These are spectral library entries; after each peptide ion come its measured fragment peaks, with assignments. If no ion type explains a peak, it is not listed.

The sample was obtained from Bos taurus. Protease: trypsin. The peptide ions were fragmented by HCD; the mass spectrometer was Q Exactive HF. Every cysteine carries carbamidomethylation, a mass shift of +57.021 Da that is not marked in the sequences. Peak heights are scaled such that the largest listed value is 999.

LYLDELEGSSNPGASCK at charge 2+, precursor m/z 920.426
229.117(156) [int(LD)]; 245.075(143) [int(DE)]; 249.159(626) [a2]; 277.156(552) [b2]; 307.145(133) [y2];
358.161(302) [int(LDE)]; 394.176(286) [y3]; 471.244(236) [int(LDEL)]; 505.258(139) [b4]; 521.223(170) [int(YLDE)];
522.230(184) [y5]; 619.290(999) [y6]; 733.331(172) [y7]; 820.365(302) [y8]; 907.398(226) [y9];
964.417(987) [y10]; 1075.458(180) [y11-H2O]; 1093.448(615) [y11]; 1206.547(408) [y12]; 1450.602(180) [y14]
Assignment confidence: high

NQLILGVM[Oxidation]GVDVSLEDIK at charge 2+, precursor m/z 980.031
147.113(149) [y1]; 226.083(141) [b2-NH3]; 242.150(215) [int(QL)]; 243.108(871) [b2]; 260.195(92) [y2];
339.167(163) [b3-NH3]; 356.193(999) [b3]; 452.253(78) [b4-NH3]; 469.276(419) [b4]; 504.268(89) [y4];
582.364(96) [b5]; 704.384(184) [y6]; 803.436(129) [y7]; 918.482(167) [y8]; 1074.558(252) [y10];
1203.571(92) [y11-H2O]; 1221.617(293) [y11]; 1313.699(111) [y13-CH4SO]; 1377.688(526) [y13]; 1426.778(184) [y14-CH4SO];
1490.769(411) [y14]; 1603.849(124) [y15]
Assignment confidence: high